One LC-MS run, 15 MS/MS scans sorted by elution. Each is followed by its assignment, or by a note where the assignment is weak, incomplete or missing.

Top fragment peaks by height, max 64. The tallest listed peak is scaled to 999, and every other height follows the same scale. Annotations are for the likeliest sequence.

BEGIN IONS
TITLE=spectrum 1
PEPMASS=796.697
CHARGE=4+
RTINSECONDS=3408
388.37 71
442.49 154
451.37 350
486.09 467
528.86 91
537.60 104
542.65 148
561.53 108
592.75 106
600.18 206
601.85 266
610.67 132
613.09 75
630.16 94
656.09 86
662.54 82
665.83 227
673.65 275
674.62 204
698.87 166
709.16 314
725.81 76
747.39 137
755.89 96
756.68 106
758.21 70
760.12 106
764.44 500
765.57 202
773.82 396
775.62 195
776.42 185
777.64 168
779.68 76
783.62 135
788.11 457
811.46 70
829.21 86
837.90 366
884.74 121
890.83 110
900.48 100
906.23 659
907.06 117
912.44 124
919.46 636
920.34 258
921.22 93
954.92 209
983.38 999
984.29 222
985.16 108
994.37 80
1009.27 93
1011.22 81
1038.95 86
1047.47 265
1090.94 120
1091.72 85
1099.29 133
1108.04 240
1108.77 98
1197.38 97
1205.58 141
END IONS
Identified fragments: y1 451.37; y2^2 442.49; y3^2 486.09; y7^2 709.16; y8^2 773.82; y10^2 919.46; y10^3 613.09; y11^2 954.92; y12^2 983.38; y13^2 1047.47; y14^2 1090.94; y16^2 1205.58; b2 561.53; b3 662.54; b4 775.62; b4^2 388.37; b11^2 755.89; b13^2 884.74; b17^2 1108.04
Plausible peptides:
#1 K[TMTpro]QTIDNSQGAYQEAFDISK[TMTpro]K[TMTpro] (very high)
Formula: C122[13C]21H230N30[15N]6O44
Source protein: 14-3-3 protein theta (YWHAQ, P27348)
Order not fixed by the main ion series: K1-Q2, D5-N6, A14-I17

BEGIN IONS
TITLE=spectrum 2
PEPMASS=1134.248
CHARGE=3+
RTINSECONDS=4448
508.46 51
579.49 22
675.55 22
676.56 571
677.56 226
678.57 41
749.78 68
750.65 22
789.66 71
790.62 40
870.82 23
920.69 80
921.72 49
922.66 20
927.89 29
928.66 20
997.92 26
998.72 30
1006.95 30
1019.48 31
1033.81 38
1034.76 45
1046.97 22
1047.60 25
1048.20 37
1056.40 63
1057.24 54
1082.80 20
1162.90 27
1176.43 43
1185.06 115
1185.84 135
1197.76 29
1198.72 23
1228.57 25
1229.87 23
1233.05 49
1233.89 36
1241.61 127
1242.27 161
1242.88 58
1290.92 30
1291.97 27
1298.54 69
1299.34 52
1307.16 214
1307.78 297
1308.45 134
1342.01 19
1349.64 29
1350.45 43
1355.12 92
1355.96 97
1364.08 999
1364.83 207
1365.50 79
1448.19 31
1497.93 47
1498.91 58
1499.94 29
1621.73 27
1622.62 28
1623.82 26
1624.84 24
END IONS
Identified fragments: y2 508.46; y3 579.49; y4 676.56; y5 789.66; y6 920.69; y7 1033.81; y8 1162.90; y9 1290.92; b8 1082.80; b9 1197.76; b12 1497.93; b19^2 1056.40; y4+i 677.56; y5+i 790.62; y6+i 921.72; b9+i 1198.72; y9+i 1291.97
Plausible peptides:
#1 [TMTpro]-GGPPGQFHDNAN[Deamidated]GGQNGTVQEIMIPAGK[TMTpro] (moderate)
#2 [TMTpro]-GGPPGQFHDNANGGQN[Deamidated]GTVQEIMIPAGK[TMTpro] (very low)
#3 [TMTpro]-GGPPGQFHDN[Deamidated]ANGGQNGTVQEIMIPAGK[TMTpro] (very low)
Source protein: Far upstream element-binding protein 2 (KHSRP, Q92945)

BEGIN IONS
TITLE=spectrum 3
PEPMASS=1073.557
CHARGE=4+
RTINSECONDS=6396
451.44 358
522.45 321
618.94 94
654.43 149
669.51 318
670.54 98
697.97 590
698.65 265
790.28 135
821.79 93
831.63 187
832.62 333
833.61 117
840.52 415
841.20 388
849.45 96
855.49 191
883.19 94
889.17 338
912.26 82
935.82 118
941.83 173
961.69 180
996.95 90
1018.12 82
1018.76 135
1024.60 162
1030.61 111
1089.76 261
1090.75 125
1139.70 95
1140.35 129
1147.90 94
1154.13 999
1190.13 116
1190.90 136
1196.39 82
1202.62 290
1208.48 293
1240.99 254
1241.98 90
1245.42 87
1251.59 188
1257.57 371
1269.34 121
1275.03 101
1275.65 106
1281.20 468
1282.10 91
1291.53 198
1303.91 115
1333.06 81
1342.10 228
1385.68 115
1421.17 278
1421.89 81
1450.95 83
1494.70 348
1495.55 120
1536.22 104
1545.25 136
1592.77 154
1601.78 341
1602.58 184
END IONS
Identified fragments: y1 451.44; y2 522.45; y3 669.51; y4 832.62; y5 961.69; y6 1089.76; y7 1202.62; y8 1303.91; y9 1450.95; b3 935.82; b6^2 618.94; b7^2 654.43; b8^2 697.97; b10^2 790.28; b11^2 840.52; b12^2 889.17; b14^2 1018.12; b16^2 1140.35; b17^2 1190.90; b20^2 1342.10; b21^2 1385.68; b22^2 1421.17; b23^2 1494.70; b24^2 1545.25; b25^2 1601.78; y3+i 670.54; y4+i 833.61; y6+i 1090.75
Plausible peptides:
#1 [TMTpro]-K[TMTpro]TPEGDASPSTPEEN[Deamidated]ETTTTSAFTIQEYFAK[TMTpro] (moderate)
#2 [TMTpro]-K[TMTpro]TPEGDASPSTPEENETTTTSAFTIQEYFAK[TMTpro] as its M+1 isotope (very low)
Source protein: PIN2/TERF1-interacting telomerase inhibitor 1 (PINX1, Q96BK5)

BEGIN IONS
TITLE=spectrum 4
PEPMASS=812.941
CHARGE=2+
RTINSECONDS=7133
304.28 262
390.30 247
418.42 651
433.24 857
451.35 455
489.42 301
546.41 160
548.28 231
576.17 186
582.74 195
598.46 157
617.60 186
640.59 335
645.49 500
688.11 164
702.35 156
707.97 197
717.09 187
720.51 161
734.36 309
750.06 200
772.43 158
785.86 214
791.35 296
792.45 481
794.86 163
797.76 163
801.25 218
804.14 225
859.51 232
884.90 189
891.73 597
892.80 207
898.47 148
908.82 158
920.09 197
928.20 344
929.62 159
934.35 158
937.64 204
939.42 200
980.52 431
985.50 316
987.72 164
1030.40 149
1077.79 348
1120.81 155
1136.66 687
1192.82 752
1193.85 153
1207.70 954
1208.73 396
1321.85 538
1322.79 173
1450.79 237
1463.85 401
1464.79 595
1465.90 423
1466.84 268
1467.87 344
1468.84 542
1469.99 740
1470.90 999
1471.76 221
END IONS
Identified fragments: y2 304.28; y3 433.24; y4 548.28; y5 734.36; y7 980.52; y9 1136.66; y10 1207.70; b1 418.42; b2 489.42; b3 546.41; b4 645.49; b6 891.73; b7 1077.79; b8 1192.82; b9 1321.85; b10 1450.79; a1 390.30; a4 617.60; prec-H2O^2 804.14; b6+i 892.80; b8+i 1193.85; y10+i 1208.73; b9+i 1322.79
Plausible peptides:
#1 [TMTpro]-LAGVFVWDEER (very high)
Formula: C69[13C]7H114N16[15N]2O21
Source protein: StAR-related lipid transfer protein 7, mitochondrial (STARD7, Q9NQZ5)
Order not fixed by the main ion series: F5-V6

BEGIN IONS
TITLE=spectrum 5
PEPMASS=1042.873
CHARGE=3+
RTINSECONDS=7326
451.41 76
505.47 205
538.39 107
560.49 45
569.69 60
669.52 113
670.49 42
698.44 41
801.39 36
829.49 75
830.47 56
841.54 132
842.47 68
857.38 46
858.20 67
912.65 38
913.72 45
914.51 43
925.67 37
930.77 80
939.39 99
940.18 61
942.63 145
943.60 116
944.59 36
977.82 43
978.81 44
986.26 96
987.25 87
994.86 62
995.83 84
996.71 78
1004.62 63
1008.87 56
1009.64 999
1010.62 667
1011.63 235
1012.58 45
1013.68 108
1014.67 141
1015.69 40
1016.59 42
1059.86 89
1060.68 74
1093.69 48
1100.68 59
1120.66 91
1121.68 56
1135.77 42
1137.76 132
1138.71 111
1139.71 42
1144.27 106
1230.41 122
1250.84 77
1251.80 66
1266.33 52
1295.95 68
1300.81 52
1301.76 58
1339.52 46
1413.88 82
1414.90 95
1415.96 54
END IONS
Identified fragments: y1 451.41; y2 538.39; y3 669.52; y5 841.54; y6 912.65; y7 1009.64; y7^2 505.47; y8 1137.76; y9 1250.84; b6 698.44; b7 829.49; b8 942.63; b9 1013.68; b10 1100.68; b12 1300.81; b17^2 939.39; b18^2 995.83; b19^2 1059.86; y8-NH3 1120.66; y10 or b13 1413.88; y5+i 842.47; y7+i 1010.62; y8-NH3+i 1121.68; y8+i 1138.71; y9+i 1251.80
Plausible peptides:
#1 NRQEGLMIASSLLNEGYLQPAGDMSK[TMTpro] (very high)
Formula: C127[13C]7H221N35[15N]2O44S2
Source protein: Pleckstrin (PLEK, P08567)
Order not fixed by the main ion series: N1-L6, S11-L12, L13-Y17, G22-D23

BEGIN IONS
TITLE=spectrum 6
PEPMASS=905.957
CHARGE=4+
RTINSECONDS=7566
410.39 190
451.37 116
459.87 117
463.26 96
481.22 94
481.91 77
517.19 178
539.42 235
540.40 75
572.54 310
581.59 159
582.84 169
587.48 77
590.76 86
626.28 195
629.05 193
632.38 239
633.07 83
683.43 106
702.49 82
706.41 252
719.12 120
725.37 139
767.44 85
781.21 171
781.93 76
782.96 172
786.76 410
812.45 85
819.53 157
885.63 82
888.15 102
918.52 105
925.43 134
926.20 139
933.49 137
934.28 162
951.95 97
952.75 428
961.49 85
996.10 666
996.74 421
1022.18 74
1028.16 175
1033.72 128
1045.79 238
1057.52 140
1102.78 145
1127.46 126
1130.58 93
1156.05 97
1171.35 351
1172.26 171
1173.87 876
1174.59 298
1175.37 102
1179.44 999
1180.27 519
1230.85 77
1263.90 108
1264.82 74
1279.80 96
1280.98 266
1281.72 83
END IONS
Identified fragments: y18^2 1179.44; y18^3 786.76; y24^3 996.10; b5 706.41; b6 819.53; b7 918.52; b8 1033.72; b13^2 933.49; b16^2 1127.46
Plausible peptides:
#1 [TMTpro]-SGDAAIVDMVP[Oxidation]GK[TMTpro]PMC[Carbamidomethyl]VESFSDYPPLGR[Deamidated] (very low)
#2 [TMTpro]-SGDAAIVDMVPGK[TMTpro]PM[Oxidation]C[Carbamidomethyl]VESFSDYPPLGR[Deamidated] (very low)

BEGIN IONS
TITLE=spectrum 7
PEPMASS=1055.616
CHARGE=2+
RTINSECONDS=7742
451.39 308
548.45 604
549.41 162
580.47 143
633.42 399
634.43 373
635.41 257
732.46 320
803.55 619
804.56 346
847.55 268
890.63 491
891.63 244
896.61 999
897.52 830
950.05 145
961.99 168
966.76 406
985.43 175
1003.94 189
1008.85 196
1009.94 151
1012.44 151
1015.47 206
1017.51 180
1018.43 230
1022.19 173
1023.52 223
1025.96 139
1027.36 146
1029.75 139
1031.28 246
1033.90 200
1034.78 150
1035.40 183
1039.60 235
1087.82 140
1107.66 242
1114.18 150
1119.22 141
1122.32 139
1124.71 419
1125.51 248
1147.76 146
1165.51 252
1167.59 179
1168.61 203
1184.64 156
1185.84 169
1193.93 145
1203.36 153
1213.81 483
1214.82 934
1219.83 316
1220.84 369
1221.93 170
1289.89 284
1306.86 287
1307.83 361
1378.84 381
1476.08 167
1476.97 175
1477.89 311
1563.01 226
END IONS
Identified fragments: y1 451.39; y2 548.45; y5 803.55; y6 890.63; y9 1213.81; b5 896.61; b8 1219.83; b9 1306.86; y2+i 549.41; y5+i 804.56; y6+i 891.63
Plausible peptides:
#1 [TMTpro]-TLDFDPLLSPASPK[TMTpro] as its M+1 isotope (very high)
Formula: C85[13C]14H159N17[15N]4O28
Source protein: Akirin-2 (AKIRIN2, Q53H80)
Order not fixed by the main ion series: T1-D5, P6-L8, P10-S12

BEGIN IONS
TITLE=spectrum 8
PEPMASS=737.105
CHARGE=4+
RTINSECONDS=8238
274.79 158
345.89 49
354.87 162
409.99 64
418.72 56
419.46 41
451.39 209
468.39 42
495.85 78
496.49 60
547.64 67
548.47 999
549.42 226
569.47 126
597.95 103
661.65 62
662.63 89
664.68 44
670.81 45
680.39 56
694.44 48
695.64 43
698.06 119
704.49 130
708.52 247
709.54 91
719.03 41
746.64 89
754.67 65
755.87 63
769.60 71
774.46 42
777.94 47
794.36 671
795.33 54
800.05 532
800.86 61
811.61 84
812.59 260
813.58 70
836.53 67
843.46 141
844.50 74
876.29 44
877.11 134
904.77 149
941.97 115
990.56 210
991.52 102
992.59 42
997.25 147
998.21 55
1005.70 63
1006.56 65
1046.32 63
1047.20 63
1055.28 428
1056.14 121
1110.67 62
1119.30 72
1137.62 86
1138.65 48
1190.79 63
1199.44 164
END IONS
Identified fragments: y1 451.39; y2 548.47; y2^2 274.79; y3 708.52; y3^2 354.87; y4 836.53; y5^2 468.39; y9^2 754.67; y10^2 811.61; y12^2 904.77; b3 680.39; b4 843.46; b5 990.56; b6 1137.62; b6^2 569.47; b7^2 597.95; b10^2 812.59; b11^2 877.11; b13^2 1005.70; b14^2 1055.28; b15^2 1119.30; b16^2 1199.44; y2+i 549.42; y3+i 709.54; b4+i 844.50; b5+i 991.52; b6+i 1138.65
Plausible peptides:
#1 [TMTpro]-DMEYFFGENWEEQVQC[Carbamidomethyl]PK[TMTpro] as its M+1 isotope (high)
Formula: C120[13C]14H192N26[15N]4O40S2
Source protein: Heme oxygenase 2 (HMOX2, P30519)
Order not fixed by the main ion series: D1-E3, E12-Q13

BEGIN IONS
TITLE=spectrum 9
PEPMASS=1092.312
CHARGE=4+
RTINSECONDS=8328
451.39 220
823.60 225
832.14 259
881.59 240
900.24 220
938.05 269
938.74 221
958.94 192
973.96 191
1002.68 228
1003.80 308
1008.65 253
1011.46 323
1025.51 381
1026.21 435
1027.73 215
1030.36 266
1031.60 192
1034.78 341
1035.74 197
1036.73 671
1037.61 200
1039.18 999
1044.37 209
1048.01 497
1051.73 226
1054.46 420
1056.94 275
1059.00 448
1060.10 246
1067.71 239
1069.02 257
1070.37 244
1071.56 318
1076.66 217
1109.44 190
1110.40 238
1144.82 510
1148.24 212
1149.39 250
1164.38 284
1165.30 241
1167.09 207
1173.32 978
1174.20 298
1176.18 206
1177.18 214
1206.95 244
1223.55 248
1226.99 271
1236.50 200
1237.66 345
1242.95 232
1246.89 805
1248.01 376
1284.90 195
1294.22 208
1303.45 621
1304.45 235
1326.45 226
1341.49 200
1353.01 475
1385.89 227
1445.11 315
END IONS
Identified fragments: y8 1030.36; y16^2 900.24; y19^2 1036.73; y21^2 1144.82; y22^2 1173.32; y23^2 1246.89; y24^2 1303.45; y25^2 1353.01; y27^2 1445.11; y29^3 1044.37; b8 1236.50; b12^2 832.14; b13^2 881.59; b14^2 938.05; b15^2 1011.46; b18^2 1148.24; b21^2 1284.90; y31^3 or b20^2 1226.99
Plausible peptides:
#1 QVFAENK[TMTpro]DEIALVLFGTDGTDNPLSGGDQYQNITVHR (high)
Formula: C185[13C]7H298N50[15N]2O64
Source protein: X-ray repair cross-complementing protein 5 (XRCC5, P13010)
Order not fixed by the main ion series: Q1-D8, E9-I10, A11-L12, T17-D18, G19-D21, N22-Q29, Y30-R37

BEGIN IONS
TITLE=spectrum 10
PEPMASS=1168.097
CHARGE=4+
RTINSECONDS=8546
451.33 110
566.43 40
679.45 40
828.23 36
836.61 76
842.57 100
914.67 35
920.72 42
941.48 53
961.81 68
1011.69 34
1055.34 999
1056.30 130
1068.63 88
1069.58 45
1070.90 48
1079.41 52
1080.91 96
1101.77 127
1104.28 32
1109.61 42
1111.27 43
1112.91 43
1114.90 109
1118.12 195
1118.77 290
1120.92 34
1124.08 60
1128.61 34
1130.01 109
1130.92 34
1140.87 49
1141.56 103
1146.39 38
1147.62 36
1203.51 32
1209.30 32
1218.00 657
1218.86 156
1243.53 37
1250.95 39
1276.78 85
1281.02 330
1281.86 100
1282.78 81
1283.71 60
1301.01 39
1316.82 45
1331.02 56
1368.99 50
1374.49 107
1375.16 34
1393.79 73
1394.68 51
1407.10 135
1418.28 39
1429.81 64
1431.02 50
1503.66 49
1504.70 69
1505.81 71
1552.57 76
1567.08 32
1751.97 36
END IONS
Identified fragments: y1 451.33; y2 566.43; y3 679.45; y4 842.57; y5 941.48; y9 1429.81; y17^2 1118.12; y20^2 1281.02; b5 914.67; b13^2 836.61; b15^2 920.72; b18^2 1055.34; b21^2 1218.00; b24^2 1374.49; b29^3 1080.91; b30^3 1130.01; b34^3 1276.78; b37^3 or y23-NH3^2 1407.10
Plausible peptides:
#1 [TMTpro]-LYYGLSEGEAAGRPAGPDPLDPTDLNGAHFDPEVYLDK[TMTpro] as its M+1 isotope (high)
#2 [TMTpro]-LYYGLSEGEAAGRPAGPDPLDPTDLN[Deamidated]GAHFDPEVYLDK[TMTpro] (very low)
Formula: C198[13C]14H317N47[15N]4O67
Source protein: Vacuolar protein sorting-associated protein 51 homolog (VPS51, Q9UID3)
Order not fixed by the main ion series: L1-L5, S6-R13, P14-A15, G16-D18, P19-D21, P22-D24, L25-H29, D31-E33

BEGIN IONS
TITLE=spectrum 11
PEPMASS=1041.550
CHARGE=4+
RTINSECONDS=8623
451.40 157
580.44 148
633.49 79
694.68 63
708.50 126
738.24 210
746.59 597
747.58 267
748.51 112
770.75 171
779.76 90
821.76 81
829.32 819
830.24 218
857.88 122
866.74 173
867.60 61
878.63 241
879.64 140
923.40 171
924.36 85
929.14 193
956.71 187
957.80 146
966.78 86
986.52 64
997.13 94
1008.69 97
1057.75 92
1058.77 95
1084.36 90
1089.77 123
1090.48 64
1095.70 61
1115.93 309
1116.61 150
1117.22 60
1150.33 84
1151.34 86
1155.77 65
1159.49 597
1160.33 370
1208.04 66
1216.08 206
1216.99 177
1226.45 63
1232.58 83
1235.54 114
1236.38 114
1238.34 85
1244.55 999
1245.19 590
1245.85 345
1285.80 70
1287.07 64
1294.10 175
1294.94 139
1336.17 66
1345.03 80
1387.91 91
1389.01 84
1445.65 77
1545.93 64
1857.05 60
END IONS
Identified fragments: y1 451.40; y2 580.44; y3 708.50; y5 878.63; y7 1155.77; y16^2 1058.77; y17^2 1115.93; y18^2 1159.49; y20^2 1244.55; y21^2 1294.10; b3 633.49; b4 746.59; b6 956.71; b7 1057.75; b10^2 694.68; b14^2 866.74; b16^2 966.78; y18-H2O^2 1150.33; a9 1245.85; y23^2 or b10 1387.91; b4+i 747.58; y5+i 879.64; b6+i 957.80
Plausible peptides:
#1 [TMTpro]-TVQIPITSENSTVGLSNTDVASAWTENYGLQEK[TMTpro] as its M+2 isotope (moderate)
#2 [TMTpro]-TVQIPITSENSTVGLSN[Deamidated]TDVASAWTENYGLQEK[TMTpro] as its M+1 isotope (very low)
#3 [TMTpro]-TVQIPITSENSTVGLSNTDVASAWTEN[Deamidated]YGLQEK[TMTpro] as its M+1 isotope (very low)
Source protein: Syntaxin-binding protein 4 (STXBP4, Q6ZWJ1)

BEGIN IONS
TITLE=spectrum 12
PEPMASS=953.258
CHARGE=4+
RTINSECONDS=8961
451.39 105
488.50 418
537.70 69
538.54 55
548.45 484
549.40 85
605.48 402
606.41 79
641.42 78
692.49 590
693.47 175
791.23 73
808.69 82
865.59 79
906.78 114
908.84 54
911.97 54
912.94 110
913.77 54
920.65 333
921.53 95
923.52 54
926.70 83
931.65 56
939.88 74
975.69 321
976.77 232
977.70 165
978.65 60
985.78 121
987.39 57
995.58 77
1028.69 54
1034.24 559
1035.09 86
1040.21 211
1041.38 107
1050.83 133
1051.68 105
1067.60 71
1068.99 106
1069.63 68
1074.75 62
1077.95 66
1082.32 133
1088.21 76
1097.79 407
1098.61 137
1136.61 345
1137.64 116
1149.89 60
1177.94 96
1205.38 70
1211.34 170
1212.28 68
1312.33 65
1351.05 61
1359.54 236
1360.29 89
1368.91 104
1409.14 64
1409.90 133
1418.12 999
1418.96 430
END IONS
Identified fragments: y1 451.39; y2 548.45; y3 605.48; y4 692.49; y7 975.69; y7^2 488.50; y8 1074.75; y13^2 808.69; y16^2 985.78; b8 1136.61; b17^2 1097.79; b19^2 1211.34; b23^2 1418.12; b22-H2O^2 1359.54; y2+i 549.40; y3+i 606.41; y4+i 693.47; y7+i 976.77; b8+i 1137.64
Plausible peptides:
#1 [TMTpro]-NDQNSSGEPEYSQVIQINLNSIVPSVSGPK[TMTpro] as its M+1 isotope (moderate)

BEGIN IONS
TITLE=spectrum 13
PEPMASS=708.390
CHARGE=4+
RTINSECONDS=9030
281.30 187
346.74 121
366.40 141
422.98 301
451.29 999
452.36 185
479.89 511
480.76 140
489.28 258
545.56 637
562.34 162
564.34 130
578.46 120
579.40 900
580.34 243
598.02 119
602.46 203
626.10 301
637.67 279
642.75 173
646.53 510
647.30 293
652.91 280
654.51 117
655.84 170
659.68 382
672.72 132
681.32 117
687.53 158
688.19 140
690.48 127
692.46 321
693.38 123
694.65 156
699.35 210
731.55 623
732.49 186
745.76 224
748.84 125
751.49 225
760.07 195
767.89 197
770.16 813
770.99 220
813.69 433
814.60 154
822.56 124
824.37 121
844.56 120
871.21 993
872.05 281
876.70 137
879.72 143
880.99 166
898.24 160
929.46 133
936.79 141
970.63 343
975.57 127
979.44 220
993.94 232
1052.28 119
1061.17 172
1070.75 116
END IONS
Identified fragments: y1 451.29; y2 579.40; y3 692.46; y3^2 346.74; y6 1070.75; y10^2 770.16; y11^2 813.69; y12^2 871.21; y13^2 936.79; b2 489.28; b3 602.46; b4 731.55; b5 844.56; b9^2 646.53; b12^2 824.37; y2-NH3 562.34; y1+i 452.36; y2+i 580.34; y3+i 693.38; b4+i 732.49
Plausible peptides:
#1 [TMTpro]-ALIELNMDSPEELQSYIQK[TMTpro] as its M+1 isotope (very high)
Formula: C113[13C]14H207N25[15N]4O40S
Source protein: Actin-related protein 5 (ACTR5, Q9H9F9)
Order not fixed by the main ion series: A1-L2, P10-E12, Q14-Y16

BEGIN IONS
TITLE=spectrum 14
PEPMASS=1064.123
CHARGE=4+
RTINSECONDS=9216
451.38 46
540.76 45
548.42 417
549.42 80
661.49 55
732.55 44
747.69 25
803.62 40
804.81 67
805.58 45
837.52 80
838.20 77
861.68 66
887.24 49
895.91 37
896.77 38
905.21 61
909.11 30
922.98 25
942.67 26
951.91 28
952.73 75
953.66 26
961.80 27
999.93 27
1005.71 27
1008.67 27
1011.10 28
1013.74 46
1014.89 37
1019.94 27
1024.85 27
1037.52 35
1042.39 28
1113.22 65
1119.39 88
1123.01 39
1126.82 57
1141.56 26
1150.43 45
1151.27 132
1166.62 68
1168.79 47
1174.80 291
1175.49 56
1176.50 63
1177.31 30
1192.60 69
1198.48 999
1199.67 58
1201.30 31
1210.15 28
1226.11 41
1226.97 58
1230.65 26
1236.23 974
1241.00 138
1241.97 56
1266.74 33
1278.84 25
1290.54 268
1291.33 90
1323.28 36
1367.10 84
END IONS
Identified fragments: y1 451.38; y2 548.42; y3 661.49; y4 732.55; y5 803.62; y10^2 837.52; b15^2 1119.39; b17^2 1241.00; b18^2 1290.54; b24^3 1174.80; b25^3 1198.48; y2+i 549.42
Plausible peptides:
#1 [TMTpro]-DK[TMTpro]LDGNELDLSLSDLNEVPVK[TMTpro]ELAALPK[TMTpro] as its M+1 isotope (low)
#2 [TMTpro]-DK[TMTpro]LDGNELDLSLSDLN[Deamidated]EVPVK[TMTpro]ELAALPK[TMTpro] (very low)
#3 [TMTpro]-DK[TMTpro]LDGN[Deamidated]ELDLSLSDLNEVPVK[TMTpro]ELAALPK[TMTpro] (very low)
Source protein: Leucine-rich repeat-containing protein 59 (LRRC59, Q96AG4)

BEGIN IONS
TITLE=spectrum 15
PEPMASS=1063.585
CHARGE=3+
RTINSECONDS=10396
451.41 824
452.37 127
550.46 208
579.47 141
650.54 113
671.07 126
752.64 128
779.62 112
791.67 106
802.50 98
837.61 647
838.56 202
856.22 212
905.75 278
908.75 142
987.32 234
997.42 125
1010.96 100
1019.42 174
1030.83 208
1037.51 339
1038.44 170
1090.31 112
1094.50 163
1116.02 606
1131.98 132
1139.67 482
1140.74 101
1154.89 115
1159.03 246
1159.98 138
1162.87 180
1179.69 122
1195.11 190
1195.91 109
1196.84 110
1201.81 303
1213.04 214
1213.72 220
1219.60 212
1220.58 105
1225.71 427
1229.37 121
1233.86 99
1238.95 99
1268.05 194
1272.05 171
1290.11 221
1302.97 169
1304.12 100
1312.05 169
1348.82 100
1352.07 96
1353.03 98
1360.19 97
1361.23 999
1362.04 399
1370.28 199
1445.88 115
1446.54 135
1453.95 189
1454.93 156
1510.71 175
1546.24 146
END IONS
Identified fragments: y1 451.41; y2 550.46; y4 752.64; y21^2 1238.95; y23^2 1360.19; b13 1453.95; y1+i 452.37; b13+i 1454.93
Plausible peptides:
#1 DELILEGNDIELVSNSAALIQQATTVK[TMTpro] (low)

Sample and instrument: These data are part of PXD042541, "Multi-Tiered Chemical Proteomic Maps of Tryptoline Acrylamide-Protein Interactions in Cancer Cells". Derived from Homo sapiens. The sample: strain: Ramos; material: cells. Enzymatic digestion was performed using trypsin. MS2 fragmentation method: CID. Fragment masses are of low resolution, good to about 0.5 m/z.